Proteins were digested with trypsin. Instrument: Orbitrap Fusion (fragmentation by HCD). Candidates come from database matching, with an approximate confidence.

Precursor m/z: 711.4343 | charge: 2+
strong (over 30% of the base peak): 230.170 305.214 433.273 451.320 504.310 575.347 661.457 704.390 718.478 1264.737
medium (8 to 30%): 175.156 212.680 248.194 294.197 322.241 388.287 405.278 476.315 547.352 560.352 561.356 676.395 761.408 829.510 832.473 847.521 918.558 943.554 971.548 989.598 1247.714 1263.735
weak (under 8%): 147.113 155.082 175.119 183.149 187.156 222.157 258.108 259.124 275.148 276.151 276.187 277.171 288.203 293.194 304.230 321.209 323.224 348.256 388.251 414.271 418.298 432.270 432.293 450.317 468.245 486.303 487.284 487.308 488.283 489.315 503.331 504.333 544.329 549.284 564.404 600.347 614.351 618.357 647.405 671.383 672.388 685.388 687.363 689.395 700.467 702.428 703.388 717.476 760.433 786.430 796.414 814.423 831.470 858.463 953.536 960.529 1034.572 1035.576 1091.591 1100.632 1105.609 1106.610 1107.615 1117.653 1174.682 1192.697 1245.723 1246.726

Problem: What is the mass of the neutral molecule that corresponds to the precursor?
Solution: It is 1420.854 Da, since (m/z − 1.00728) × 2 gives that value.

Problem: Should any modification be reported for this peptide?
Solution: The answer is yes: a TMTpro tag on the N-terminus and a TMTpro tag on K8.

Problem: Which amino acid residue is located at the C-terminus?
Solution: K (lysine).

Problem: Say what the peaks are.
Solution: 155.08 (internal-GP), 258.11 (internal-AEG), 305.21 (intact tag), 405.28 (a1), 433.27 (b1), 451.32 (y1), 476.32 (a2), 486.30 (b2-18), 487.28 (b2-17), 504.31 (b2), 547.35 (a3), 564.40 (y2), 575.35 (b3), 661.46 (y3), 676.40 (a4), 687.36 (b4-17), 700.47 (y4-18), 702.43 (parent-18^2), 704.39 (b4), 718.48 (y4), 761.41 (b5), 829.51 (y5-18), 847.52 (y5), 858.46 (b6), 918.56 (y6), 943.55 (a7), 953.54 (b7-18), 971.55 (b7), 989.60 (y7)

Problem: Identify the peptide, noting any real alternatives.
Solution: (tmtpro)-QAAEGPLK(tmtpro)
Match confidence: secure

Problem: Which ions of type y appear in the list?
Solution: y1, y2, y3, y4, y5, y6 and y7.